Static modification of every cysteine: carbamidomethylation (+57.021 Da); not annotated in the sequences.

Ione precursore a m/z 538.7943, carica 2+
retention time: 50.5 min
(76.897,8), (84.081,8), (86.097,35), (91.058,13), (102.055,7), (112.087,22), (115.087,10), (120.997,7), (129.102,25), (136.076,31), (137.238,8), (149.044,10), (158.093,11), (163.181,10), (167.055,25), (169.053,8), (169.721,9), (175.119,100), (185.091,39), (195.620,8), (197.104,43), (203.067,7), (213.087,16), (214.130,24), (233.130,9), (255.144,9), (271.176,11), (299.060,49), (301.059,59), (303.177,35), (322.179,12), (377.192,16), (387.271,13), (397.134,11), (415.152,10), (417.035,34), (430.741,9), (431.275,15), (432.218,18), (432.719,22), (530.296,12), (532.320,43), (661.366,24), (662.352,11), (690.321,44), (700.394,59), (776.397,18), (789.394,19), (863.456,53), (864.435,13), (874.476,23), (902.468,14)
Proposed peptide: GRYPSEVLR, probable
Modifications: none
Error: -3.2 ppm
Share of listed intensity explained: 49%
Bonds covered: 5 of 8
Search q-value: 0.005
Order taken from the database: G1-R2, P4-E6
Ion assignments:
- y1, 175.119
- y3, 387.271
- y6, 700.394
- y7, 863.456
- b2, 214.130
- b3, 377.192
- b6, 690.321
- b7, 789.394
- b8, 902.468
- y1-NH3, 158.093
- y2-NH3, 271.176
- b2-NH3, 197.104
- a8, 874.476
- int. PS, 185.091
- Imm-L/I, 86.097
- Imm-E, 102.055
- Imm-R-NH3, 112.087
- Imm-Y, 136.076

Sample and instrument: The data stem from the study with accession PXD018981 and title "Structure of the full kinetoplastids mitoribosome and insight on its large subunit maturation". Species listed for the study: Leishmania tarentolae and Trypanosoma cruzi cruzi. Protein digestion was performed with trypsin. The mass spectrometer was Q Exactive.